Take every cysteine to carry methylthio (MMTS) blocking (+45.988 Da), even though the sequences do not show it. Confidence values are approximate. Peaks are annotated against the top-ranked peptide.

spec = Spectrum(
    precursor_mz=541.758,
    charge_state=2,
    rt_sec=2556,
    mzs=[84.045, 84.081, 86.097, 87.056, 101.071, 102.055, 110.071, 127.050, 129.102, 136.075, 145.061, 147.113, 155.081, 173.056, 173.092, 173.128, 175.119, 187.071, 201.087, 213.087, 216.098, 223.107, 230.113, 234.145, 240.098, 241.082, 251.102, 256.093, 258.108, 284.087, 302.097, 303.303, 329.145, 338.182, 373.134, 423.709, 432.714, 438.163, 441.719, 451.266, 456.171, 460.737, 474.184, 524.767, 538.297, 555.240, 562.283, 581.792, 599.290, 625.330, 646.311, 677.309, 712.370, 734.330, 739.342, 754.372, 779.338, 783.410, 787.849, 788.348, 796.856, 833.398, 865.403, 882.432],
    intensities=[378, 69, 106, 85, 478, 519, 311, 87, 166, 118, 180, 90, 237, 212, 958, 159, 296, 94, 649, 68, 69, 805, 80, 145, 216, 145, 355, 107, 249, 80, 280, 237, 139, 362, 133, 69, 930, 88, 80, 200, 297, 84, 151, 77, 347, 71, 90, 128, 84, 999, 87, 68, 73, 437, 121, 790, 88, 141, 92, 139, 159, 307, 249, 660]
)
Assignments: 175.119: y1 +R, 338.182: y2 +Y, 451.266: y3 +L, 538.297: y4 +S, 625.330: y5 +S, 754.372: y6 +E, 882.432: y7 +Q, 441.719: y7++, 201.087: b2 +AE, 329.145: b3 +Q, 865.403: y7-NH3, 432.714: y7-H2O++, 173.092: a2, 230.113: internal EQ-CO, 240.098: internal EQ-H2O, 258.108: internal EQ, 474.184: internal EQES, 84.045: E-H2O immonium, 86.097: L/I immonium, 101.071: Q immonium, 102.055: E immonium, 136.075: Y immonium
Sequence: AEQESSLYR (0.99)
Modified residues: none | Chemical formula: C45H71N13O18 | Calculated monoisotopic mass: 1081.5040 Da

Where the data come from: The sample originates from Mus musculus. Sample conditions: strain: TSGFP trophoblast stem cell line; material: trophoblast stem cells; genotype: Tbl1x-3xFlag overexpression; treatment: PD0325901; dose: 3 µM; extract: anti-FLAG co-immunoprecipitation of nuclear extract, on-bead digest; method: Q Exactive HF. Enzyme used for proteolysis: trypsin. Fragmentation: HCD.